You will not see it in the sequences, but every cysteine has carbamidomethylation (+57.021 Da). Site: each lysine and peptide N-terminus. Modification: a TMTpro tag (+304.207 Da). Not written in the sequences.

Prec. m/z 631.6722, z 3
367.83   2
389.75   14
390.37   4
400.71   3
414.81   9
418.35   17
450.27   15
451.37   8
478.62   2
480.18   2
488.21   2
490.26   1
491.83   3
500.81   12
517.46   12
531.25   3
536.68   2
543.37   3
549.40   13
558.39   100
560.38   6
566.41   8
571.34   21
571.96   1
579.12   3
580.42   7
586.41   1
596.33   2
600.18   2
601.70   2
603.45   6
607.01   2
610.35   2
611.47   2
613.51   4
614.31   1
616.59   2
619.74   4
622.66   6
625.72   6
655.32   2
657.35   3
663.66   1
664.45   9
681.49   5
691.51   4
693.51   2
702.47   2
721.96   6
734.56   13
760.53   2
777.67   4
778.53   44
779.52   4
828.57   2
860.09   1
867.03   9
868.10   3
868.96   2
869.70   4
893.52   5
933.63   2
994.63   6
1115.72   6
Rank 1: ILCHATDPN(deam)DK
Certainty: confident
Could also be: none in contention
PTMs: deamidation on N9; Chemical formula: C69[13C]14H135N17[15N]4O26S; Monoisotopic mass: 1891.9959 Da; Error: -0.6 ppm; Explained intensity: 63%; Cleavages seen: 9 of 10; Neutral mass: 1891.995 Da
Peak assignments: {"566.41": "y2", "681.49": "y3", "778.53": "y4", "389.75": "y4++", "893.52": "y5", "994.63": "y6", "418.35": "b1", "691.51": "b3", "828.57": "b4", "414.81": "b4++", "450.27": "b5++", "500.81": "b6++", "1115.72": "b7", "558.39": "b7++", "607.01": "b8++", "721.96": "b10++", "390.37": "a1", "549.40": "y2-NH3 or b7-H2O++", "664.45": "b9++ or y3-NH3", "779.52": "y4 13C"}

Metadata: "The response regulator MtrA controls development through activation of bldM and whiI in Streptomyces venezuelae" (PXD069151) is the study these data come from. Species of origin: Streptomyces venezuelae. Sample details: strain: NRRL B-65442; material: mycelium from agar colonies; time: 5 days; mixed channels: wild type and mtrA deletion, each on MYM agar and R2YE agar; genome: NZ_CP018074.1. The proteins underwent trypsin digestion. Data were collected with CID fragmentation on Orbitrap Eclipse. Fragment m/z values are accurate only to about 0.5.